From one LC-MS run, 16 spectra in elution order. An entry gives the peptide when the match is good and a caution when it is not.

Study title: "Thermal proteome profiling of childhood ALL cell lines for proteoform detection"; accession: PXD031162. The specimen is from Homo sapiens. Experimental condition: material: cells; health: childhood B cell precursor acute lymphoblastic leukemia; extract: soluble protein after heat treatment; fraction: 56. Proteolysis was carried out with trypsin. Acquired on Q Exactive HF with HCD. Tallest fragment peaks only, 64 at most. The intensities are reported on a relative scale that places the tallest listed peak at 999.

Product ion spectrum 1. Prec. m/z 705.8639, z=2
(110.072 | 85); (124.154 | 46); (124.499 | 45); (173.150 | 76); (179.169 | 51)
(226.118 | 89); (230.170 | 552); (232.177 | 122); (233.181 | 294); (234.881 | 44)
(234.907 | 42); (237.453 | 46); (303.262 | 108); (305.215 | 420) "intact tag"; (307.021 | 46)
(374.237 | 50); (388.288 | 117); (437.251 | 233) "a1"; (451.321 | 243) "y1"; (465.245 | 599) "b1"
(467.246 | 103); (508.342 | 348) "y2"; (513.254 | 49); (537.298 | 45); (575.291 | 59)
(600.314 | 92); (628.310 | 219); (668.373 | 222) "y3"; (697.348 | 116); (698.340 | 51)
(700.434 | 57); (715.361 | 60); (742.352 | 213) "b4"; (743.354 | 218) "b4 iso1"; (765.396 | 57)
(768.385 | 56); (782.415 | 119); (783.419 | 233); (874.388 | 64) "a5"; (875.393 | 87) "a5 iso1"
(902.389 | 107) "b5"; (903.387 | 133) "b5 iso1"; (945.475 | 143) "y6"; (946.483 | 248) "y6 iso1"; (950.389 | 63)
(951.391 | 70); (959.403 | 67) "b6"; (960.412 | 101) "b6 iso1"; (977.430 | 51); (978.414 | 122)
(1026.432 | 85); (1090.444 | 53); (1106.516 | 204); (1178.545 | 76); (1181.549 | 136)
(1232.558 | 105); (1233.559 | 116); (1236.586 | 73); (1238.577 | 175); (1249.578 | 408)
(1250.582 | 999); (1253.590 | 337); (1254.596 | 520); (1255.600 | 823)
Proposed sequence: (tmtpro)-C(cam)GGYC(cam)GK(tmtpro) selected as M+1 90%
Explained intensity: 31%

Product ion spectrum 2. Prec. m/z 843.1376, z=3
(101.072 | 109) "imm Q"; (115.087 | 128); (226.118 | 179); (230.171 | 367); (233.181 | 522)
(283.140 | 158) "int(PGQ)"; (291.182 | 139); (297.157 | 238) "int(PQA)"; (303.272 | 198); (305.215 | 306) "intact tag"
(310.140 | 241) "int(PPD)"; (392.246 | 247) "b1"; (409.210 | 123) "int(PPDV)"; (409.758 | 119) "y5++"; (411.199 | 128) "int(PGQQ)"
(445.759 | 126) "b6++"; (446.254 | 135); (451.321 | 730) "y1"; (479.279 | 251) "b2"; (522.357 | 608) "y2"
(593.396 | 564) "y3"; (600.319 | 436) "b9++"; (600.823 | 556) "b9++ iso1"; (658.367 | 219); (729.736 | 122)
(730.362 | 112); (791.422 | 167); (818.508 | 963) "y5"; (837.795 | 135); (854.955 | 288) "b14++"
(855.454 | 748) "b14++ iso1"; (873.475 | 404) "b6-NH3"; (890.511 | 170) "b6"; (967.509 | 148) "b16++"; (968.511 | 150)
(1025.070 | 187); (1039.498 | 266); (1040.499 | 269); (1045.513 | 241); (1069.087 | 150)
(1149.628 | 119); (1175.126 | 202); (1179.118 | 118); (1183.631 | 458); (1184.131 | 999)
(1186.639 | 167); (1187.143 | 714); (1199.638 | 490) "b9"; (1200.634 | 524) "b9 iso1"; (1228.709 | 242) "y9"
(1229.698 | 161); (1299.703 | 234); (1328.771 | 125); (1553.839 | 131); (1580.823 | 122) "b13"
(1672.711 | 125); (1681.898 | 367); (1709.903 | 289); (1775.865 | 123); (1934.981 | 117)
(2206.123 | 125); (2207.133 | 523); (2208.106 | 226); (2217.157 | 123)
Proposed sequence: (tmtpro)-SSPSARPPDVPGQQPQAAK(tmtpro) selected as M+1 90%
Explained intensity: 50%
Protein: E3 ubiquitin-protein ligase ZFP91 (ZFP91, Q96JP5)

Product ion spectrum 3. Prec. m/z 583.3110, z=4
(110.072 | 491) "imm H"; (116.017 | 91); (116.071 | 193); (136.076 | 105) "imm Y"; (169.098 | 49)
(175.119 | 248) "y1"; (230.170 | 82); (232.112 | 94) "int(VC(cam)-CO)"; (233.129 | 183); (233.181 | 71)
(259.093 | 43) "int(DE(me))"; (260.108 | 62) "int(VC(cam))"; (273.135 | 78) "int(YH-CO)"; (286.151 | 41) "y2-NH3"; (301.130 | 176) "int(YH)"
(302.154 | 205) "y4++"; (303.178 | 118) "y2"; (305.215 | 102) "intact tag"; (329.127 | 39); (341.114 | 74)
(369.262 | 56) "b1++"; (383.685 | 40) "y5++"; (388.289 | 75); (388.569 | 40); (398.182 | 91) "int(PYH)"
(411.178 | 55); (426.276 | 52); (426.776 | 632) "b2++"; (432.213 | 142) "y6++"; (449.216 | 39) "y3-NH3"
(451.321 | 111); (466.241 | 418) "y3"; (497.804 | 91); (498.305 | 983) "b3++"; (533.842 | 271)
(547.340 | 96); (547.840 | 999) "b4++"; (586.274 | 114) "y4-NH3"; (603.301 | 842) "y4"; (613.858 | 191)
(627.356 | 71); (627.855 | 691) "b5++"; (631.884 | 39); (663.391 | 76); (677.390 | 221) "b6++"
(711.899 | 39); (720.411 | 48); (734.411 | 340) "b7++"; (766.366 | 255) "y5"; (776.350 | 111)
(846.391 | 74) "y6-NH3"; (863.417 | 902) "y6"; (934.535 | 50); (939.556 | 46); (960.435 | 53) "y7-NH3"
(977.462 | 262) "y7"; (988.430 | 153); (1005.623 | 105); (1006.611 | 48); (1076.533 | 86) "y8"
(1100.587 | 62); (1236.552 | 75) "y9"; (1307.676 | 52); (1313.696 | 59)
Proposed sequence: (tmtpro)-K(tmtpro)DE(me)VC(cam)VNPYHYQR 90%
Explained intensity: 77%

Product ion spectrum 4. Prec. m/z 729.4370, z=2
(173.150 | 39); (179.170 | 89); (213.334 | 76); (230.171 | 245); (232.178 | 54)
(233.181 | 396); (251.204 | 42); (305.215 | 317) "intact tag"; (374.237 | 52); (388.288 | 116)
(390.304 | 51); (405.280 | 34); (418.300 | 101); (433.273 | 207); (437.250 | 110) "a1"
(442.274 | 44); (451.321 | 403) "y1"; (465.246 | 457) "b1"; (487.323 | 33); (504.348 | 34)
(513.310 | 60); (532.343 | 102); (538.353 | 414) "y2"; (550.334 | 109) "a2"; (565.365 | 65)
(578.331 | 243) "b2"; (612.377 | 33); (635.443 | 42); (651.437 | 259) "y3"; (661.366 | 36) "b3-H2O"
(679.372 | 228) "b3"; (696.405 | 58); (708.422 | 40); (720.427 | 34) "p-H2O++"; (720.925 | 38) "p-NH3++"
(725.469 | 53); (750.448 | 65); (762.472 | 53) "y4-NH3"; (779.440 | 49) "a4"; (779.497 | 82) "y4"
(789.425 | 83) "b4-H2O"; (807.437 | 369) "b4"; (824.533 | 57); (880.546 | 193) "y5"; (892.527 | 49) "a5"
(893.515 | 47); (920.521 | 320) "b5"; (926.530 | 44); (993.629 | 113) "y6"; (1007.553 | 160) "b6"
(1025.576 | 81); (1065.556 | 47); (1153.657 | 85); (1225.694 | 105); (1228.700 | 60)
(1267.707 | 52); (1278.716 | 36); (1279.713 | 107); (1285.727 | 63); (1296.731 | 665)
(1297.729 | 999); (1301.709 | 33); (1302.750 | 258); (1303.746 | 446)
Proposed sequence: (tmtpro)-C(cam)LTQLSK(tmtpro) 99%
Explained intensity: 44%
Protein: Leupaxin (LPXN, O60711)

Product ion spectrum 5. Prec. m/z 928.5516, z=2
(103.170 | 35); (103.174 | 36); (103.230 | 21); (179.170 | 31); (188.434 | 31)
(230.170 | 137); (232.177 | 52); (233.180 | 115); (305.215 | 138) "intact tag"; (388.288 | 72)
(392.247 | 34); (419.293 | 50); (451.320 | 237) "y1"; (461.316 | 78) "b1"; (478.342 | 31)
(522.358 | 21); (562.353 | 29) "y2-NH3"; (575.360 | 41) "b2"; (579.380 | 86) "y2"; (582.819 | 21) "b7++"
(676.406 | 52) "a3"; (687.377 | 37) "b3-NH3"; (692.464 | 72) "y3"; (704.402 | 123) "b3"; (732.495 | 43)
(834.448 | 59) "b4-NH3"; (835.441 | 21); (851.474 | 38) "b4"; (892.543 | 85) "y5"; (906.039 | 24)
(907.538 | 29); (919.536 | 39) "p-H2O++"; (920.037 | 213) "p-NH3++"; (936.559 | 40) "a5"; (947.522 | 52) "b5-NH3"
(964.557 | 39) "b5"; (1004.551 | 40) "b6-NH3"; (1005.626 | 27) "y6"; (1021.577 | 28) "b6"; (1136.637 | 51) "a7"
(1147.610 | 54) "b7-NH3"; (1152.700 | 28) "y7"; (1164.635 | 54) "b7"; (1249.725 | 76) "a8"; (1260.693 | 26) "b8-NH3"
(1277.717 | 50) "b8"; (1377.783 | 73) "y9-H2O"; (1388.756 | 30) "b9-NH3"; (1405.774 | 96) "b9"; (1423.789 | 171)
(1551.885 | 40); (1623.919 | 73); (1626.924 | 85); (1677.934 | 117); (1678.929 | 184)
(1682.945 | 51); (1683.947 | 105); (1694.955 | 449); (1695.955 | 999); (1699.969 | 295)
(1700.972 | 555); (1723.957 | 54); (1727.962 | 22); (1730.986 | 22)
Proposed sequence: (tmtpro)-RNEFLGE(me)LQK(tmtpro) 90%
Explained intensity: 35%

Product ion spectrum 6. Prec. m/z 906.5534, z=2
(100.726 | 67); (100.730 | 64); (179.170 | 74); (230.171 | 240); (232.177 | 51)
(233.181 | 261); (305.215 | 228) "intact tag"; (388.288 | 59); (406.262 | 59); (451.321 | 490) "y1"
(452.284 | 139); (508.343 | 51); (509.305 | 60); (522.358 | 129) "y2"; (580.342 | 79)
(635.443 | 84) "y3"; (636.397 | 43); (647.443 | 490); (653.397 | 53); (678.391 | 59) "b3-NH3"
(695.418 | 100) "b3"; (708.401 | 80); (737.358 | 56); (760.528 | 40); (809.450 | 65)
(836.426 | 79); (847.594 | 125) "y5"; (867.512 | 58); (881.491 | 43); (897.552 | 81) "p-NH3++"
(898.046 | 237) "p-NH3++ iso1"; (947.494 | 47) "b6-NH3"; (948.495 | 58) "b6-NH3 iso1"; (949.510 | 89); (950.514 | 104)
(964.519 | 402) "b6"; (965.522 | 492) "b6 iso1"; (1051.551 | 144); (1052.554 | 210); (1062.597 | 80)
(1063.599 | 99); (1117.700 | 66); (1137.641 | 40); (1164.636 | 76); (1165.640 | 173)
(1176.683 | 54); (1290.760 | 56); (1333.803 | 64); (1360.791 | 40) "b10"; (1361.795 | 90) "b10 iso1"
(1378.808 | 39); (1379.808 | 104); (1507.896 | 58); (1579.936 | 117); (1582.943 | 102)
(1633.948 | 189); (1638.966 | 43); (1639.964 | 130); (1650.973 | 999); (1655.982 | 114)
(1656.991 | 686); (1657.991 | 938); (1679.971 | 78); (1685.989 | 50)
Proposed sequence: (tmtpro)-SFRPGDIVLAK(tmtpro) selected as M+1 90%
Explained intensity: 27%
Protein: Exosome complex component CSL4 (EXOSC1, Q9Y3B2)

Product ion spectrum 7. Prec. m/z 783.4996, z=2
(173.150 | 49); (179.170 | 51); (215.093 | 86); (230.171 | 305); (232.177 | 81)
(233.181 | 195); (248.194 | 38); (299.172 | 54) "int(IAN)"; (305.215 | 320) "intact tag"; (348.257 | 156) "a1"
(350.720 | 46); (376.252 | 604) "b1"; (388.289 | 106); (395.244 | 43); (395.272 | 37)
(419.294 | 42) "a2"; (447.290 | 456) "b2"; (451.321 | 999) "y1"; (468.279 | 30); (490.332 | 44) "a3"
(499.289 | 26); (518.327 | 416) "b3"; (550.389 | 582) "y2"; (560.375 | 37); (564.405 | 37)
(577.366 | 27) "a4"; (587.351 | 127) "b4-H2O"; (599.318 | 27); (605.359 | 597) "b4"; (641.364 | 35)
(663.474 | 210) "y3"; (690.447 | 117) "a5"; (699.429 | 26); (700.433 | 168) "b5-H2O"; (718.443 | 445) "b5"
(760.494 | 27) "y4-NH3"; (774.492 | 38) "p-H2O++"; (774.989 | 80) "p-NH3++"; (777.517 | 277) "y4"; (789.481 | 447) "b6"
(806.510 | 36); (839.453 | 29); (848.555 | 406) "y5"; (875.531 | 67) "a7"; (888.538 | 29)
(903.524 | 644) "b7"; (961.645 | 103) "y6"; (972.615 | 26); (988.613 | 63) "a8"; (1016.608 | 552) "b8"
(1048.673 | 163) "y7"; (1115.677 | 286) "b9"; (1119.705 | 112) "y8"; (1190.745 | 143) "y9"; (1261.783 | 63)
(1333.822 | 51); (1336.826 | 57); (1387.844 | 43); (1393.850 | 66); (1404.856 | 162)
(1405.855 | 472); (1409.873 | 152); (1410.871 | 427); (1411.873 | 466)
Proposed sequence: (tmtpro)-AAASIANIVK(tmtpro) 99%
Explained intensity: 72%
Protein: T-complex protein 1 subunit alpha (TCP1, P17987)

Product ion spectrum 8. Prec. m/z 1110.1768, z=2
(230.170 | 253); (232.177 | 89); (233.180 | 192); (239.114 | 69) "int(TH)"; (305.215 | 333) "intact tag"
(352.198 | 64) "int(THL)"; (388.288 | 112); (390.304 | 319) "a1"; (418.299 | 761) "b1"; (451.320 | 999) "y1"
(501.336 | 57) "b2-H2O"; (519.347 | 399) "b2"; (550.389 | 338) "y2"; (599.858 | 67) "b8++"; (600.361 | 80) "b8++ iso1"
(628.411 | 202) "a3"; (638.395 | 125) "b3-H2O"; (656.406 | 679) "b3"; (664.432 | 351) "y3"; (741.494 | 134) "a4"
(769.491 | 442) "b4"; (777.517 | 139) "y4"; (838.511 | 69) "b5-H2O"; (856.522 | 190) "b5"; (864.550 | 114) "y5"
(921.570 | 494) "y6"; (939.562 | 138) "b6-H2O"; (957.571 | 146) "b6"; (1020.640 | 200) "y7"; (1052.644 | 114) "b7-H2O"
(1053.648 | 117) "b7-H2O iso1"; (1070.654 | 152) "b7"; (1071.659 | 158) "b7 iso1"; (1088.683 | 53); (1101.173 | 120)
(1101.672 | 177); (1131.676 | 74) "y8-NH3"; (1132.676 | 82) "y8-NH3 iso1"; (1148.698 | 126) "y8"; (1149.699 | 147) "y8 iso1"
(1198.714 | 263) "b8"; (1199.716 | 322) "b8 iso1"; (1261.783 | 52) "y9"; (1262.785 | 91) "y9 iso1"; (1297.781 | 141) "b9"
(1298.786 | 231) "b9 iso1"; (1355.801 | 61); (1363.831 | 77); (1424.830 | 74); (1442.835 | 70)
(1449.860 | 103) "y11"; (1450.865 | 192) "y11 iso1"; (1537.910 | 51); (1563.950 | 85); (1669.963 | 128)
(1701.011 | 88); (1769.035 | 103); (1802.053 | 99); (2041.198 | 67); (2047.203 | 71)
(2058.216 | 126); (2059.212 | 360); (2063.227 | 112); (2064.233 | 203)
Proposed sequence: (tmtpro)-ITHLSTLQVGSLNVK(tmtpro) selected as M+1 99%
Explained intensity: 77%
Protein: Hydroxyacylglutathione hydrolase, mitochondrial (HAGH, Q16775)

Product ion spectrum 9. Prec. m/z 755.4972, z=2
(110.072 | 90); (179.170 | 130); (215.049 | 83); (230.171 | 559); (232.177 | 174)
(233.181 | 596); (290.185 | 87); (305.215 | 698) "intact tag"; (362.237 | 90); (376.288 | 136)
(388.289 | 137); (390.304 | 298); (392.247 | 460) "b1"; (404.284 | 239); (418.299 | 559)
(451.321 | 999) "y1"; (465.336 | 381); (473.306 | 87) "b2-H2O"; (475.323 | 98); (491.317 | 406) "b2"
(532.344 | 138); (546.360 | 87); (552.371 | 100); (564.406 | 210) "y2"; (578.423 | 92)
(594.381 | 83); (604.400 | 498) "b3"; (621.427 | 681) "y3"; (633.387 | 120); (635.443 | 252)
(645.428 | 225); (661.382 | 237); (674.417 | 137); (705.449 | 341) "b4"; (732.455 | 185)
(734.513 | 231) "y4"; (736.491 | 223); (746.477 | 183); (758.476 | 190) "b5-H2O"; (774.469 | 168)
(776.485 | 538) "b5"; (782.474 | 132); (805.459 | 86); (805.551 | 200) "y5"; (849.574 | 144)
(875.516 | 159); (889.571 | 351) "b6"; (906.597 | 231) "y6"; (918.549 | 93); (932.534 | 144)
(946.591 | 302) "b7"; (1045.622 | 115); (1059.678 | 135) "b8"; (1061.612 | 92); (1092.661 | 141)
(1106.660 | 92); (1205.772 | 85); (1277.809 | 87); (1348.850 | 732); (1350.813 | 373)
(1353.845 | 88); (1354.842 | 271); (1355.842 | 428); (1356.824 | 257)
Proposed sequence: (tmtpro)-SVITAIGIK(tmtpro) 99%
Explained intensity: 41%
Protein: Probable ATP-dependent RNA helicase DDX20 (DDX20, Q9UHI6)

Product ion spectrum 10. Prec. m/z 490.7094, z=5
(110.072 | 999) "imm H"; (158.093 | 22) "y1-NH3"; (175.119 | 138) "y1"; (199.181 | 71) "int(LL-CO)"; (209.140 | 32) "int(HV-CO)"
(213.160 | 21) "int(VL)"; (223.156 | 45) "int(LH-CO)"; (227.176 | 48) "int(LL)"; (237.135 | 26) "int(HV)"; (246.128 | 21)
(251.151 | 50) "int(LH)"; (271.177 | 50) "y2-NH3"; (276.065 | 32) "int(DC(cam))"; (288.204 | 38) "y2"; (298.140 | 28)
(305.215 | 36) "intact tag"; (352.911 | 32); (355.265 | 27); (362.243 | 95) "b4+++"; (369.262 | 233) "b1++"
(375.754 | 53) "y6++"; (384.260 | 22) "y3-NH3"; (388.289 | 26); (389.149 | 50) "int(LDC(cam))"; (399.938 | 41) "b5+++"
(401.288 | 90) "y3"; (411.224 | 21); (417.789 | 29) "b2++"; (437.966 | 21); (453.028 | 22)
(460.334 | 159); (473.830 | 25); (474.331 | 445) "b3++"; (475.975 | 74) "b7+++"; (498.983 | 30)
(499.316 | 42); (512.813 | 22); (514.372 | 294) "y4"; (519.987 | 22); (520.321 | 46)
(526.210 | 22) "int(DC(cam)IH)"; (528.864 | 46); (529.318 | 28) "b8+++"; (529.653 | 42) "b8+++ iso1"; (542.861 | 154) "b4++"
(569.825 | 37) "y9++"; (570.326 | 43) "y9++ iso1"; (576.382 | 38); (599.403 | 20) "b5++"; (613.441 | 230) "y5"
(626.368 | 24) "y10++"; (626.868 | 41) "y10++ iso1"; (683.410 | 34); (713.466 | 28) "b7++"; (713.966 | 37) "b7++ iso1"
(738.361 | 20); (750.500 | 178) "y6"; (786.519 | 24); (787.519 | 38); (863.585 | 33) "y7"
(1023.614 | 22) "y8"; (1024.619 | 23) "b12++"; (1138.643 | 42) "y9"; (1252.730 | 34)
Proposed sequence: (tmtpro)-K(tmtpro)PLHLLDC(cam)IHVLLIR selected as M+1 99%
Explained intensity: 84%
Protein: Nuclear pore complex protein Nup155 (NUP155, O75694)

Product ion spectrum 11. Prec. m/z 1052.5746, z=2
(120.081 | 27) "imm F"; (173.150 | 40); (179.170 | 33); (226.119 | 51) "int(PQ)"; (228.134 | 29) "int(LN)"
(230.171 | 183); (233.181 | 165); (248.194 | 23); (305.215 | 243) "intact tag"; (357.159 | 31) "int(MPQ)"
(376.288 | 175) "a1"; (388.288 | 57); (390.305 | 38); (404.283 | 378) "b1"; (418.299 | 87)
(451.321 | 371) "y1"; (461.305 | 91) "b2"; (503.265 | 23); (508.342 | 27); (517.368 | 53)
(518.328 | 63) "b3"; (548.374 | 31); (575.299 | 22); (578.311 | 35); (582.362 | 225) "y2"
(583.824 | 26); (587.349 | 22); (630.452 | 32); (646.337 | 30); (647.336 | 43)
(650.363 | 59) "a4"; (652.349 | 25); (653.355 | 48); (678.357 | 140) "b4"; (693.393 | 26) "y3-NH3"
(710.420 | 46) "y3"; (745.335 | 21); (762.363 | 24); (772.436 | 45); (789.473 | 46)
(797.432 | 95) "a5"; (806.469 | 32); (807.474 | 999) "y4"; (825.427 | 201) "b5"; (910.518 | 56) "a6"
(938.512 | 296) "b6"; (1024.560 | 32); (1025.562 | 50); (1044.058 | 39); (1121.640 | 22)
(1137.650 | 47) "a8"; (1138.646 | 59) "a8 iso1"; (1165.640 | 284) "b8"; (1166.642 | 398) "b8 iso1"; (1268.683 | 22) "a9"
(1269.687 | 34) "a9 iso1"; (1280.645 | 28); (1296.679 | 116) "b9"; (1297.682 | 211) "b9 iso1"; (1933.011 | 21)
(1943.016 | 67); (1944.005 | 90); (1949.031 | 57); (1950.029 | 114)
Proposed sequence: (tmtpro)-VGGC(cam)FLNLMPQMK(tmtpro) selected as M+1 80%

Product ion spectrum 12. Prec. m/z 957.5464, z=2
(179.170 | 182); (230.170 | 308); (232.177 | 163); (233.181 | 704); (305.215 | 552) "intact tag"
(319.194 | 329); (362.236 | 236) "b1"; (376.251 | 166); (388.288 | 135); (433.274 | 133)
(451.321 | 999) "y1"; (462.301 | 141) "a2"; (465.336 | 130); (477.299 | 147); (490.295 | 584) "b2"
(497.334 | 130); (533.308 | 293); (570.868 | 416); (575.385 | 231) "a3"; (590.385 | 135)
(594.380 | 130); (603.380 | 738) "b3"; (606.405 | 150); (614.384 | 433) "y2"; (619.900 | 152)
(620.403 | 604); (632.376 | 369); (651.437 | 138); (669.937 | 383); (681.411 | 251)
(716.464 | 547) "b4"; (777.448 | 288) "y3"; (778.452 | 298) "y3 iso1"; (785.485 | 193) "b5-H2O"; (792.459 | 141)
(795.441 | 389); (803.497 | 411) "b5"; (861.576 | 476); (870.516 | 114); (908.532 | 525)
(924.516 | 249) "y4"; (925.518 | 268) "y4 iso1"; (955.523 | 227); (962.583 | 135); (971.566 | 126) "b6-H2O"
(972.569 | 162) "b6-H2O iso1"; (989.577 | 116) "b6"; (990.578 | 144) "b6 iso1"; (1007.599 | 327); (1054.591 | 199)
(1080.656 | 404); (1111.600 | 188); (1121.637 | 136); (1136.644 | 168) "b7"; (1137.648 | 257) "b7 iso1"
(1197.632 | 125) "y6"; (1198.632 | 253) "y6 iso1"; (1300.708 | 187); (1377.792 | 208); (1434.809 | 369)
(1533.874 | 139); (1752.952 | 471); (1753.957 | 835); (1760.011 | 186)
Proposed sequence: (tmtpro)-GQLLSWFYYK(tmtpro) selected as M+1 99%
Explained intensity: 40%
Protein: Focadhesin (FOCAD, Q5VW36)

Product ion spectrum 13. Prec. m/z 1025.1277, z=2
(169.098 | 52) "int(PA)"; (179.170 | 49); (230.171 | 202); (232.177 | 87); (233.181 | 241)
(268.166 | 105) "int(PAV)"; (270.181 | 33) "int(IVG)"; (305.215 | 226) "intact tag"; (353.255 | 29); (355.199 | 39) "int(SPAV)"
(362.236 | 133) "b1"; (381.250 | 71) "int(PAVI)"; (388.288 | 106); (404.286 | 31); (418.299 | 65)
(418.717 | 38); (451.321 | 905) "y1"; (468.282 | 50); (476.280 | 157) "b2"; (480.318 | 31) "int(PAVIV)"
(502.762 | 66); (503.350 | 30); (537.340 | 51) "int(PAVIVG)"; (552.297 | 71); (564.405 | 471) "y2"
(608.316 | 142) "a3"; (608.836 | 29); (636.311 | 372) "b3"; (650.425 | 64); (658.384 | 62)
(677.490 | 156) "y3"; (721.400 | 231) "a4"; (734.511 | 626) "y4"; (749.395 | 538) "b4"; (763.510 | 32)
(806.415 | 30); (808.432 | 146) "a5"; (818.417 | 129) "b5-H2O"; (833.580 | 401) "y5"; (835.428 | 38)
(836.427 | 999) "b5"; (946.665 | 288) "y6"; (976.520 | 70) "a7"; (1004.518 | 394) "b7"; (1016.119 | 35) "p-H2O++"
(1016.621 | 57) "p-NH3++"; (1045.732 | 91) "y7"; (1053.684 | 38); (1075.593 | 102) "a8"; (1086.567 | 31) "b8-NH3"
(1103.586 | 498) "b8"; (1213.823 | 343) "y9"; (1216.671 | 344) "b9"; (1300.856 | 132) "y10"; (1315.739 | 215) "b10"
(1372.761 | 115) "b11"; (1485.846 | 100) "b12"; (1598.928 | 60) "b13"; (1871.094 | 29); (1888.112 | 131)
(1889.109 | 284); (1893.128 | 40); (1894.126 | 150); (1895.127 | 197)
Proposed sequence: (tmtpro)-GNC(cam)LSPAVIVGLLK(tmtpro) 99%
Explained intensity: 80%
Protein: D-3-phosphoglycerate dehydrogenase (PHGDH, O43175)

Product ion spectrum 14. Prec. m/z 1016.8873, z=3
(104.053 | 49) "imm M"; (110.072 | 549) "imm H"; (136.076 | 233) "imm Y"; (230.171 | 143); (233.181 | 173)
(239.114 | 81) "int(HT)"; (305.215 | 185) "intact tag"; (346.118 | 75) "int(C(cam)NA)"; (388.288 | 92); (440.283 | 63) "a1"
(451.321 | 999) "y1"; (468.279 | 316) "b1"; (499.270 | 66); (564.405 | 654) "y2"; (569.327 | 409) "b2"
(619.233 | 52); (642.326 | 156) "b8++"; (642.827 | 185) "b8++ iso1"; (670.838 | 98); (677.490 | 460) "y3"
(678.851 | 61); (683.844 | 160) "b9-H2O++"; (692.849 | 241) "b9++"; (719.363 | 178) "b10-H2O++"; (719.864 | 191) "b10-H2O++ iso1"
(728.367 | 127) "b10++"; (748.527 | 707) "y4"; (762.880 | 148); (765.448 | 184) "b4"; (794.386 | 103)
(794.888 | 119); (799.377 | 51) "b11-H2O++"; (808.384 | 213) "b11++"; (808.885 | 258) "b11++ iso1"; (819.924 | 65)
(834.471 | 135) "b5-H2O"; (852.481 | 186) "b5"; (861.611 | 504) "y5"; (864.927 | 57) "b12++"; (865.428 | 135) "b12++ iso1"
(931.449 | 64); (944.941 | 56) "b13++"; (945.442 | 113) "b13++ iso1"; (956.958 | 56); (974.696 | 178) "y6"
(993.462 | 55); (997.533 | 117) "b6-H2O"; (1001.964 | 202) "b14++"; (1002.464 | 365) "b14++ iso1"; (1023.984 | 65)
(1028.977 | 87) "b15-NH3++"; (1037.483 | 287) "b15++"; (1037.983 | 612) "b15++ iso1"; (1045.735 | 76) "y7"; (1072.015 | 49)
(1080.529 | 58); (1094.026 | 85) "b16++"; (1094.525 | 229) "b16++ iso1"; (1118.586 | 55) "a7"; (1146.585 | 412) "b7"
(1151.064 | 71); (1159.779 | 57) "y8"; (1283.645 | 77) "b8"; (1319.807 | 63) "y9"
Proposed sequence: (tmtpro)-YTPVSYMHTAC(cam)LC(cam)NAIIALLK(tmtpro) selected as M+1 99%
Explained intensity: 88%
Protein: Integrator complex subunit 7 (INTS7, Q9NVH2)

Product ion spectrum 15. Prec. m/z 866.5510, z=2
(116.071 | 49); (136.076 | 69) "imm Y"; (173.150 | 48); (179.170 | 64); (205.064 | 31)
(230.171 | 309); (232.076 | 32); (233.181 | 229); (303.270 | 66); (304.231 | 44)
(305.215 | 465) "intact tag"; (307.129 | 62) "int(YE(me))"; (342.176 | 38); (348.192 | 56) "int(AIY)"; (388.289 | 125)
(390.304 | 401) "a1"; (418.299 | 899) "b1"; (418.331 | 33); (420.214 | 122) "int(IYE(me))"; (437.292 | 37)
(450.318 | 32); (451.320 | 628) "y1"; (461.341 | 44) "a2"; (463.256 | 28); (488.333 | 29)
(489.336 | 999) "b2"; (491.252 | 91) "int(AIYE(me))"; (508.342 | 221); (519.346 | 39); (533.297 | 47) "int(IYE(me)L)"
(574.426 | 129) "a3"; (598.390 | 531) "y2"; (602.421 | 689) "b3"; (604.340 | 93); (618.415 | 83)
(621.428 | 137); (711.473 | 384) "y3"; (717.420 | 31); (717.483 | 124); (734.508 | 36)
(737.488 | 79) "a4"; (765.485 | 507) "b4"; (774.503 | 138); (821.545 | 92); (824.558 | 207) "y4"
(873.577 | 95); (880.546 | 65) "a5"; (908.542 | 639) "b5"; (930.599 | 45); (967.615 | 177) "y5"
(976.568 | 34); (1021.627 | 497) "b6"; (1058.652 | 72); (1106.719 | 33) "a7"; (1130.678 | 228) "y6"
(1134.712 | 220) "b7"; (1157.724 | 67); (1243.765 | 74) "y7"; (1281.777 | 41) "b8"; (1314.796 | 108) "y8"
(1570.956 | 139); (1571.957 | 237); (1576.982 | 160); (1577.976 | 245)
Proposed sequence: (tmtpro)-IAIYE(me)LLFK(tmtpro) 90%
Explained intensity: 72%
Protein: Small ribosomal subunit protein eS10 (RPS10, P46783)

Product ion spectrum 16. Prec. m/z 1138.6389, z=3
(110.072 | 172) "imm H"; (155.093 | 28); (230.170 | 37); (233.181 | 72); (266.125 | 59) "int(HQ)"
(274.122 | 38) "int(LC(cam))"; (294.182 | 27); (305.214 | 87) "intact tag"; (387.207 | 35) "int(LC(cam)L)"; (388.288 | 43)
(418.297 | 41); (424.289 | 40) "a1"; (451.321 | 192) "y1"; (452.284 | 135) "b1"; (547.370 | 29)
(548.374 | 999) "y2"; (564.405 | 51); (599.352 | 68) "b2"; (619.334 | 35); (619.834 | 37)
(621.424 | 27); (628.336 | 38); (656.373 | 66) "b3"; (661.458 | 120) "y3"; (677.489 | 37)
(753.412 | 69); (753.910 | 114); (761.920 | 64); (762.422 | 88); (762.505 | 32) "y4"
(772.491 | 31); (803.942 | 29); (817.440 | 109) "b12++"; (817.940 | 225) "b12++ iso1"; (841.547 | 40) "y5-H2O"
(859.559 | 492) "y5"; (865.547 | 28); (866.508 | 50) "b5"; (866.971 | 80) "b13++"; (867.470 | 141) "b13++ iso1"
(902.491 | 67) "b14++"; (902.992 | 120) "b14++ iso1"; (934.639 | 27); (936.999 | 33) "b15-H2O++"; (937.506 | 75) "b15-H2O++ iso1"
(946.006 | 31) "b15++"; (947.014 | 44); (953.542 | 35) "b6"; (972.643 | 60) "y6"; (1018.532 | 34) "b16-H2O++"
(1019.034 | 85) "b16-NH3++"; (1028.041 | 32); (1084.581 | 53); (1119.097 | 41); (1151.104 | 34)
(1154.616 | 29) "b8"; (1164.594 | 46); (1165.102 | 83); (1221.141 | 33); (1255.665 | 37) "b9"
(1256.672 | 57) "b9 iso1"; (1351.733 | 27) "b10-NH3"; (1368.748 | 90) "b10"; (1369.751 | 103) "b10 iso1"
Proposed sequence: (tmtpro)-FFGPLSSNTLHQVASYLC(cam)LLPTLPK(tmtpro) selected as M+2 85% or (tmtpro)-FFGPLSSNTLHQ(deam)VASYLC(cam)LLPTLPK(tmtpro) selected as M+1 15%
A deamidated peptide is hard to tell from a heavier isotope of the unmodified one.
Explained intensity: 76%
Protein: RNA helicase aquarius (AQR, O60306)